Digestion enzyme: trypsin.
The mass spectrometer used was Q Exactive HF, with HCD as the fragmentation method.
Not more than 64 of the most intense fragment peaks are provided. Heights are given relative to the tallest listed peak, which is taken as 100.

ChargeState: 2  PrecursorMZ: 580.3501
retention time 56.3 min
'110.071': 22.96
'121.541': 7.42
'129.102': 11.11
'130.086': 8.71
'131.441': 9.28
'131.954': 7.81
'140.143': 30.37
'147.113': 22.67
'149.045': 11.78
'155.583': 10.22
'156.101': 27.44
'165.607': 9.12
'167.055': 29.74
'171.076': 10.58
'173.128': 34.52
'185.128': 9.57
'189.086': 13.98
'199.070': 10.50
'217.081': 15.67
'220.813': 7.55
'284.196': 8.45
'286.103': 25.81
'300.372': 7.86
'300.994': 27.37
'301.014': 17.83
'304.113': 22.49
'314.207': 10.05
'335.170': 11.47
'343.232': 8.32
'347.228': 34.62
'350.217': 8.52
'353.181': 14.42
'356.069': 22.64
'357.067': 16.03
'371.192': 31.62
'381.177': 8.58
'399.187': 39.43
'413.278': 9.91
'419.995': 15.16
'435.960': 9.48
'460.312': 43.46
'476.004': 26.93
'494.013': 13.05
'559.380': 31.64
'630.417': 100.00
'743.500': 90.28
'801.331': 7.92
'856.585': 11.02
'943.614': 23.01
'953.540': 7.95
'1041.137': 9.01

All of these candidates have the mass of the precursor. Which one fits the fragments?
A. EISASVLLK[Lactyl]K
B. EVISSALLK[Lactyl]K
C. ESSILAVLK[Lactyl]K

C

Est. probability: 0.90
Matched peaks:
129.102 → y1-H2O
130.086 → y1-NH3
147.113 → y1
185.128 → internal LA
189.086 → a2
199.070 → b2-H2O
217.081 → b2
284.196 → internal LAV
286.103 → b3-H2O
304.113 → b3
314.207 → internal LK[Lactyl]
347.228 → y2
399.187 → b4-H2O
460.312 → y3
559.380 → y4
630.417 → y5
743.500 → y6
856.585 → y7
943.614 → y8